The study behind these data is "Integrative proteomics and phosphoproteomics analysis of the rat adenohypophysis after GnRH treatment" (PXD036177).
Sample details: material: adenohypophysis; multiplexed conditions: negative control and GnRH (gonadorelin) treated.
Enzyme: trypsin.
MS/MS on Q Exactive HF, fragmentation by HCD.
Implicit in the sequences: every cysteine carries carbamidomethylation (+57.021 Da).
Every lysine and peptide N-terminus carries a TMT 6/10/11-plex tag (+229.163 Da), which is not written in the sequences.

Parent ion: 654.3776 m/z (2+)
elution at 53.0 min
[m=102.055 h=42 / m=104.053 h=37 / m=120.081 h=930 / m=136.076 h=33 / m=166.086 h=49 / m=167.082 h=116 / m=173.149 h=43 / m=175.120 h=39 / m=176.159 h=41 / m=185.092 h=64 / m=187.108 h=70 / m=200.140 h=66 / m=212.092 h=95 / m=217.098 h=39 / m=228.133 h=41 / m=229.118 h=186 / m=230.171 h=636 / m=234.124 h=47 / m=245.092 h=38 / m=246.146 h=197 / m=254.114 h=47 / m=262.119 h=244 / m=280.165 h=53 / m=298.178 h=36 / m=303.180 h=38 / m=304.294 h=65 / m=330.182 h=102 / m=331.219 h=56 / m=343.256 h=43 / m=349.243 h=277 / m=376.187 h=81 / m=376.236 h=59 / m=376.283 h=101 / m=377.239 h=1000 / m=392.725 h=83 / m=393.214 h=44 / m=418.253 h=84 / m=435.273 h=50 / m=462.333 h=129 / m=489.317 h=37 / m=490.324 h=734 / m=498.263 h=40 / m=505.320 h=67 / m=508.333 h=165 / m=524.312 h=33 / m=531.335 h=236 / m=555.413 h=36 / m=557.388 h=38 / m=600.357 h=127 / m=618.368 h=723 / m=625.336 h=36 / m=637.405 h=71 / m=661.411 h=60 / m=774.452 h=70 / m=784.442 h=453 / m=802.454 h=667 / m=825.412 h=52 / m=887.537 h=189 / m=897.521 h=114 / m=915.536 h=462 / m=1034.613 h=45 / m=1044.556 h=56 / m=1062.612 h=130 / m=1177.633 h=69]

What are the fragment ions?
y2 (246.146); y3 (393.214); b1 (331.219); b2 (418.253); b3 (531.335); b4 (618.368); b6 (802.454); b7 (915.536); b8 (1062.612); y2-H2O (228.133); y2-NH3 (229.118); y3-NH3 (376.187); b4-H2O (600.357); b6-H2O (784.442); b7-H2O (897.521); a7 (887.537); a8 (1034.613); int(SP-H2O) (167.082); int(SP) (185.092); int(FN-CO) (234.124); int(FN) (262.119); int(LSP-H2O) (280.165); int(LSP) (298.178); imm F (120.081); tag ion (230.171)

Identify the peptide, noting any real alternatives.
TSLSPSIFNL
Probability correct: 99%